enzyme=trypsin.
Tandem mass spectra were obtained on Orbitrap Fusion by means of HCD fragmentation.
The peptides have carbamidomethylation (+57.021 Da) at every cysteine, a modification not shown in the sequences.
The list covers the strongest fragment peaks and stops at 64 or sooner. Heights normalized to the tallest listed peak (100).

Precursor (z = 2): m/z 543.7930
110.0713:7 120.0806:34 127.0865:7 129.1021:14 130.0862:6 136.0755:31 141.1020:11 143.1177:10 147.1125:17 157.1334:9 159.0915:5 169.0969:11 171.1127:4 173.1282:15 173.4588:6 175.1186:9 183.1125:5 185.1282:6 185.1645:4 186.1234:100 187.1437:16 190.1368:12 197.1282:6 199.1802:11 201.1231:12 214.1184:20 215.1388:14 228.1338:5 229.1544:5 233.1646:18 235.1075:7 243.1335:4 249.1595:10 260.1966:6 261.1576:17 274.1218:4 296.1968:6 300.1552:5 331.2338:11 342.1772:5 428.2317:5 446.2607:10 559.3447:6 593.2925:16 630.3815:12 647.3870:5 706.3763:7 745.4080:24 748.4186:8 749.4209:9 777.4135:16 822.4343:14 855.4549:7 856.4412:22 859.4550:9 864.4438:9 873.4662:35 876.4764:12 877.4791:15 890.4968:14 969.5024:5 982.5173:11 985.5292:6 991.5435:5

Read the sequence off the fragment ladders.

The precursor, m/z 543.7930 with charge state 2+, has neutral mass 1085.571 Da.

y ladder (C-terminus first), start = water + proton (19.018):
y1 147.1125: +128.0947 = K
y2 260.1966: +113.0841 = L/I
y3 331.2338: +71.0372 = A
y4 446.2607: +115.0269 = D
y5 559.3447: +113.0840 = L/I
y6 630.3815: +71.0368 = A
y7 745.4080: +115.0265 = D
y8 873.4662: +128.0582 = Q
Step from the final y ion to the whole peptide (MH+): 213.11 = perhaps G + R, or N + V (order unknown)

Starting from a proton (1.007), the b series reads from the N-terminus:
b2 214.1184: +213.1111 = perhaps G + R, or N + V (order unknown)
b3 342.1772: +128.0588 = Q

Together the steps give [213.1111 Da]QDALDALK, with each open stretch written as its mass. L is written for L/I.

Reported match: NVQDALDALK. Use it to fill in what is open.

- NV: calculated 213.111, observed 213.1111
The peptide's calculated mass is 1085.572 Da.

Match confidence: 0.99
Labelled peaks:
a2	186.12
y8	873.47
y7	745.41
y8-17	856.44
b2	214.12
y1	147.11
y1-18	129.10
y6	630.38
y3	331.23
y4	446.26
y8-18	855.45
y1-17	130.09
y2	260.20
y5	559.34
y8-18(2+)	428.23
b3	342.18
int DAL	300.16